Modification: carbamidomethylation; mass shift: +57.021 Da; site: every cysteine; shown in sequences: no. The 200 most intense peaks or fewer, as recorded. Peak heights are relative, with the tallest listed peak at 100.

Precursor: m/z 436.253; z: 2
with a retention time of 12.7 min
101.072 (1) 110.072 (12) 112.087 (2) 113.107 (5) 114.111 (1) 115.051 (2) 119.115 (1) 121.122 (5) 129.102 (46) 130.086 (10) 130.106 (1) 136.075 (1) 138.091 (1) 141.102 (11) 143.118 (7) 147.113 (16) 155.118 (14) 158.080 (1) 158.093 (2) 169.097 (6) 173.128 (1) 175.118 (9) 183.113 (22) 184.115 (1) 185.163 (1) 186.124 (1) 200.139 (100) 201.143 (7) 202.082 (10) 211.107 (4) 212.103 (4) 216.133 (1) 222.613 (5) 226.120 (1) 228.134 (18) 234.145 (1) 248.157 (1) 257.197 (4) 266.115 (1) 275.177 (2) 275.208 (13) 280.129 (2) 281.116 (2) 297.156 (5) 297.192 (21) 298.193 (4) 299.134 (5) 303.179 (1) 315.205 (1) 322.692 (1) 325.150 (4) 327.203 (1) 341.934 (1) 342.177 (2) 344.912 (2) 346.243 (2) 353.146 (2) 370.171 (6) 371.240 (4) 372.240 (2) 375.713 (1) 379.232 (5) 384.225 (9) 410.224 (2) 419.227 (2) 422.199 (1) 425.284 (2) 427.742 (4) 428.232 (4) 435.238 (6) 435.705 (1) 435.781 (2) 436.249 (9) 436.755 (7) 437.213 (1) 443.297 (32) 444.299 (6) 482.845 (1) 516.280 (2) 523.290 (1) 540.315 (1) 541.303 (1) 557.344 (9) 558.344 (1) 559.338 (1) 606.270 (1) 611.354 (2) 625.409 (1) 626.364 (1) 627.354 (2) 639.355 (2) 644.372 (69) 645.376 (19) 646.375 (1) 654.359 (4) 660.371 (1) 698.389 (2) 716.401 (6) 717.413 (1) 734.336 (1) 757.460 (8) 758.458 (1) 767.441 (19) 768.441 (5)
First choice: NLSNPAKK
Confidence in the match: 0.99
Molecular formula: C37H66N12O12; Theoretical neutral mass: 870.4923 Da; Explained intensity: 67%; Backbone bonds with an ion: 7 of 7; From protein: U4/U6 small nuclear ribonucleoprotein Prp3 (PRPF3, O43395); Position in protein: 550-557; Protein's organism: Homo sapiens; Residues the ladder does not order: none
Matched peaks: 200.139: a2 | 644.372: y6 | 129.102: y1-18 | 443.297: y4 | 297.192: internal PAK | 645.376: y6 iso1 | 228.134: b2 | 147.113: y1 | 275.208: y2 | 141.102: internal PA-28 | 130.086: y1-17 | 202.082: internal SN | 557.344: y5 | 757.460: y7 | 201.143: a2 iso1 | 370.171: internal SNPA | 169.097: internal PA | 444.299: y4 iso1 | 379.232: y7^2 | 297.156: b3-18 | 299.134: internal SNP | 212.103: internal NP | 257.197: y2-18 | 427.742: precursor-17^2 | 298.193: internal PAK iso1 | 211.107: b2-17 | 425.284: y4-18 | 346.243: y3 | 540.315: y5-17 | 758.458: y7 iso1 | 558.344: y5 iso1 | 646.375: y6 iso2 | 130.106: y1-18 iso1 | 626.364: y6-18 | 322.692: y6^2

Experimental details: Sample organism: Homo sapiens. Conditions of this sample: material: liver tissue; method: LC-MS/MS, Q Exactive HF. Digested with trypsin. Tandem mass spectra were obtained by HCD.